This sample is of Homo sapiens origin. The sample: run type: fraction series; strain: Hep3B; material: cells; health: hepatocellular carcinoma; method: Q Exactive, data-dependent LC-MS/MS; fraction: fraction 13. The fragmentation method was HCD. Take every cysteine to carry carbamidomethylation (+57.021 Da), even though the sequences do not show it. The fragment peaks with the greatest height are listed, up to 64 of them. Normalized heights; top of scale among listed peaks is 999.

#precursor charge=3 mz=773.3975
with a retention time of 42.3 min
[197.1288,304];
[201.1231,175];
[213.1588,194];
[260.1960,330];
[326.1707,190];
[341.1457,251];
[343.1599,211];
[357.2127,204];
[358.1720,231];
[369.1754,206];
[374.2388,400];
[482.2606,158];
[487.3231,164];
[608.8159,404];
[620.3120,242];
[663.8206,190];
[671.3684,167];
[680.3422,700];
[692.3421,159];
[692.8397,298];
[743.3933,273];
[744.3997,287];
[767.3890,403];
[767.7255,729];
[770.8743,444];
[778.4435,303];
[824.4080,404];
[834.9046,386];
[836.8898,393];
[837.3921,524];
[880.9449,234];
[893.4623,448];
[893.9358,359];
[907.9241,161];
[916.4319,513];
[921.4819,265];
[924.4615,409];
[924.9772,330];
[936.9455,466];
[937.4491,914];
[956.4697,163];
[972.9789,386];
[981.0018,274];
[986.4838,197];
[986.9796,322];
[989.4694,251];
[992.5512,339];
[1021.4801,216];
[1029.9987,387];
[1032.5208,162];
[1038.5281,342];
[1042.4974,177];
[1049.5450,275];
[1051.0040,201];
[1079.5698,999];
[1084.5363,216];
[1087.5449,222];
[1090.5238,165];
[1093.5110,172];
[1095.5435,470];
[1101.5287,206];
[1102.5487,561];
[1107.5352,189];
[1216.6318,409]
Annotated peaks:
201.1231: int(LS)
260.1960: y2
341.1457: b3-17
343.1599: int(NDL)
357.2127: y3-17
358.1720: b3
374.2388: y3
487.3231: y4
608.8159: y10(2+)
620.3120: b11(2+)
663.8206: b12(2+)
671.3684: b6
744.3997: y13(2+)
767.3890: precursor-18(3+)
767.7255: precursor-17(3+)
770.8743: b14(2+)
778.4435: y6
824.4080: y14(2+)
834.9046: b15(2+)
880.9449: y15(2+)
893.4623: y7
907.9241: b16-17(2+)
916.4319: b16(2+)
924.4615: y16(2+)
972.9789: b17(2+)
981.0018: y17(2+)
989.4694: b9
992.5512: y8
1021.4801: b18-17(2+)
1029.9987: b18(2+)
1038.5281: y18(2+)
1079.5698: y9
1084.5363: b10-18
1095.5435: y19(2+)
1102.5487: b10
1216.6318: y10
Suggested sequence: KNDLSICGTLHSVDQYLNIK (99%)
Formula: C100H164N28O33S | Precursor mass error: -1.3 ppm | Share of listed intensity explained: 61% | Bonds covered: 17 of 19 | Source protein: U6 snRNA-associated Sm-like protein LSm2 (LSM2, Q9Y333) | Protein positions: 20-39 | Species: Homo sapiens | Observed mass: 2317.171 Da